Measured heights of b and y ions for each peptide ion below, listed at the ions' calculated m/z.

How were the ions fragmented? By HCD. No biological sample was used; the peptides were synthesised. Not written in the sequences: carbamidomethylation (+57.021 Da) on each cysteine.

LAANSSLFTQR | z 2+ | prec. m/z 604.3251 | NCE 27
175.119,9(y1)  185.128,100(b2)  256.166,30(b3)  303.178,11(y2)
370.208,15(b4)  404.225,37(y3)  419.725,3(y7++)  457.241,8(b5)
476.746,7(y8++)  512.265,15(y9++)  544.273,5(b6)  547.783,8(y10++)
551.294,71(y4)  657.357,3(b7)  664.378,43(y5)  751.410,68(y6)
804.425,2(b8)  838.442,79(y7)  952.485,67(y8)  1023.522,90(y9)
1094.559,22(y10)

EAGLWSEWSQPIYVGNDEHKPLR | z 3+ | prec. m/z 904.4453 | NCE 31
175.119,14(y1)  201.087,8(b2)  258.108,41(b3)  371.193,22(b4)
385.256,65(y3)  513.351,18(y4)  533.275,18(y9++)  557.272,24(b5)
582.810,8(y10++)  650.410,16(y5)  664.341,20(y11++)  769.410,100(y13++)
773.346,12(b7)  779.452,20(y6)  833.439,10(y14++)  876.955,37(y15++)
969.995,41(y16++)  1008.522,8(y8)  1034.516,18(y17++)  1065.544,71(y9)
1078.032,51(y18++)  1164.612,41(y10)  1171.072,35(y19++)  1327.675,35(y11)
1537.812,71(y13)

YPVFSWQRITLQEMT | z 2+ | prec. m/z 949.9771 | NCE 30
120.066,14(y1)  251.106,28(y2)  261.123,100(b2)  360.192,60(b3)
380.149,8(y3)  507.260,31(b4)  508.207,12(y4)  532.769,5(b8++)
589.311,9(b9++)  594.292,10(b5)  621.291,4(y5)  639.835,23(b10++)
653.335,1(y10++)  696.377,14(b11++)  722.339,2(y6)  760.406,48(b12++)
780.372,4(b6)  824.928,86(b13++)  868.445,5(y14++)  890.448,12(b14++)
908.430,6(b7)  991.524,20(y8)  1064.531,17(b8)  1119.583,21(y9)
1177.615,20(b9)  1278.663,26(b10)  1305.662,26(y10)  1391.747,31(b11)
1392.694,69(y11)  1519.806,21(b12)  1539.762,54(y12)  1638.831,19(y13)
1648.848,12(b13)  1735.884,2(y14)

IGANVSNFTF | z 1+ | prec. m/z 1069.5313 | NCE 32
166.086,5(y1)  171.113,16(b2)  242.150,18(b3)  267.134,18(y2)
356.193,100(b4)  414.202,5(y3)  455.261,74(b5)  542.293,29(b6)
615.277,9(y5)  803.405,35(b8)  904.452,6(b9)

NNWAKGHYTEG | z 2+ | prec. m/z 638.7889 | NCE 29
205.082,15(y2)  229.093,100(b2)  306.130,34(y3)  404.696,10(b7++)
415.172,42(b3)  469.193,24(y4)  486.228,33(b8++)  524.746,18(y9++)
536.752,29(b9++)  581.767,26(y10++)  601.273,44(b10++)  606.252,7(y5)
663.273,25(y6)  791.368,45(y7)  808.385,37(b7)  862.405,59(y8)
971.448,29(b8)  1048.485,51(y9)

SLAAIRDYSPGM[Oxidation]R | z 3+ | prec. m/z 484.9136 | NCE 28
201.123,15(b2)  238.618,3(y4++)  272.160,3(b3)  476.229,5(y4)
555.772,5(y9++)  591.290,19(y10++)  626.809,100(y11++)  683.351,2(y12++)

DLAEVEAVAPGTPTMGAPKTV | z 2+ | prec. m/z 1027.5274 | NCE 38
219.134,3(y2)  229.118,77(b2)  300.155,100(b3)  347.229,8(y3)
429.198,65(b4)  444.282,45(y4)  515.319,5(y5)  528.266,20(b5)
572.340,11(y6)  657.309,12(b6)  703.381,6(y7)  728.346,13(b7)
804.428,3(y8)  827.415,3(b8)  901.481,27(y9)  1002.529,4(y10)
1059.550,3(y11)  1156.603,29(y12)  1227.640,11(y13)  1326.709,2(y14)

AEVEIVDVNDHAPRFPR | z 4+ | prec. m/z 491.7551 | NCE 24
201.087,50(b2)  300.155,7(b3)  403.548,7(y10+++)  429.198,5(b4)
440.749,9(y7++)  441.890,6(y11+++)  474.913,21(y12+++)  498.262,2(y8++)
512.607,39(y13+++)  542.282,3(b5)  555.284,14(y9++)  555.622,38(y14+++)
588.644,100(y15+++)  604.818,14(y10++)  631.659,6(y16+++)  662.331,40(y11++)
711.865,42(y12++)  768.408,27(y13++)  832.929,6(y14++)

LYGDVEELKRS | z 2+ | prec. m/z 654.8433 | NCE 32
262.151,8(y2)  277.155,15(b2)  334.176,4(b3)  381.211,2(y6++)
390.246,6(y3)  430.745,8(y7++)  449.203,9(b4)  488.259,6(y8++)
503.330,11(y4)  516.770,26(y9++)  598.301,38(y10++)  602.322,1(b10++)
632.373,20(y5)  761.415,39(y6)  860.484,31(y7)  975.511,13(y8)
1032.532,100(y9)  1195.595,16(y10)

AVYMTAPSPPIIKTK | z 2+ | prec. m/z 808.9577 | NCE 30
147.113,6(y1)  171.113,8(b2)  248.160,6(y2)  334.176,28(b3)
376.255,6(y3)  398.768,4(y7++)  465.217,2(b4)  489.340,6(y4)
490.811,8(y9++)  526.329,2(y10++)  566.264,4(b5)  576.853,2(y11++)
637.301,6(b6)  642.373,5(y12++)  699.476,2(y6)  723.905,9(y13++)
796.529,27(y7)  883.561,8(y8)  980.614,100(y9)  1051.651,26(y10)
1152.699,23(y11)  1283.739,8(y12)  1446.802,2(y13)

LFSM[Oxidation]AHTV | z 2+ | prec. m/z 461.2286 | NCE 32
110.071,12(imm(H))  118.086,3(y1)  219.134,9(y2)  261.160,22(b2)
331.152,3(y6++)  348.192,2(b3)  356.193,30(y3)  402.689,1(b7++)
404.687,6(y7++)  427.230,15(y4)  574.265,10(y5)  661.297,100(y6)
808.366,34(y7)

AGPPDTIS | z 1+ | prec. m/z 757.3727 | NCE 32
226.119,9(b3)  323.171,4(b4)  438.198,6(b5)  532.261,10(y5)
539.246,12(b6)  629.314,100(y6)  652.330,16(b7)